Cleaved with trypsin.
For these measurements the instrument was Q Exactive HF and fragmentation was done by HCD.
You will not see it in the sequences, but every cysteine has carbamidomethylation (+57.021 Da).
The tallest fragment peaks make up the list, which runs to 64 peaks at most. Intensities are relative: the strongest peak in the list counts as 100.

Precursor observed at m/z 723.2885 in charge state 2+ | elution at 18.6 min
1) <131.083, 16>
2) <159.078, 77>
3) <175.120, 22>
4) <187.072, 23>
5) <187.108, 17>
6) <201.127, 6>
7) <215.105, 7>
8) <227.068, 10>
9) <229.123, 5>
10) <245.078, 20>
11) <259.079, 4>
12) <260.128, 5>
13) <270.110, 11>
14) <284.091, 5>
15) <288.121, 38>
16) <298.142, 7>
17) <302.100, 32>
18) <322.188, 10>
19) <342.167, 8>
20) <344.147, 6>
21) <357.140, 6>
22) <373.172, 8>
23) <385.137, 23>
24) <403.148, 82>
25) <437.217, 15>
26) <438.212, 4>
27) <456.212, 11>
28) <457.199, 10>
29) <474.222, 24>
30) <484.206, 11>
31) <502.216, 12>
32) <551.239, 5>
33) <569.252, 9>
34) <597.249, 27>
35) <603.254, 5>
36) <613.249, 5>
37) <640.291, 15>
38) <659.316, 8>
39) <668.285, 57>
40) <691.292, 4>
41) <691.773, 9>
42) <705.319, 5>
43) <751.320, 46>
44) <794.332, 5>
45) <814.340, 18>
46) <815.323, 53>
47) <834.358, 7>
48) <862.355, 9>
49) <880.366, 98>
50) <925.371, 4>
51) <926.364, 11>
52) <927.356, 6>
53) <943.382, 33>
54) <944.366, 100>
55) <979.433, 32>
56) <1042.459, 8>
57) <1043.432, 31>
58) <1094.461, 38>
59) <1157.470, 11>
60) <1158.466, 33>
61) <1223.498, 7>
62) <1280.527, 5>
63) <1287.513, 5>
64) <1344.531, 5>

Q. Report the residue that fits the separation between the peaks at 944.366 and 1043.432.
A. They sit 99.066 apart, and that matches valine (V) (residue mass 99.068).

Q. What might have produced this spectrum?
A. TGEDVEM[Oxidation]ACS[Formyl]FR
Probability correct: 90%

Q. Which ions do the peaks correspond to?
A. y7 at 944.366; y7-64 at 880.366; b4 at 403.148; b2 at 159.078; y5 at 668.285; y6 at 815.323; y6-64 at 751.320; y9-64 at 1094.461; b3 at 288.121; y9 at 1158.466; y8-64 at 979.433; internal-GED at 302.100; y8 at 1043.432; y4 at 597.249; a5 at 474.222; internal-GE at 187.072; b4-18 at 385.137; y1 at 175.120; internal-ED at 245.078; internal-DV-28 at 187.108; a2 at 131.083; y3 at 437.217; b5 at 502.216; b3-18 at 270.110; b5-18 at 484.206; y7-18 at 926.364; y2 at 322.188; internal-ED-18 at 227.068; internal-DV at 215.105; internal-EDV at 344.147; y11 at 1344.531; y11-64 at 1280.527; internal-GED-18 at 284.091; y10 at 1287.513; a3 at 260.128; b6-18 at 613.249; precursor-64^2 at 691.292

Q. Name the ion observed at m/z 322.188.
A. The peak at m/z 322.188 belongs to y2, i.e. the last 2 residues (FR), charge 1+.

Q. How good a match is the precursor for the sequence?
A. Calculation gives m/z 723.2872, hence an error of +1.8 ppm.

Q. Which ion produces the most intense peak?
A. The identity of the m/z 944.366 peak is y7: the last 7 residues (EMACSFR), charge 1+.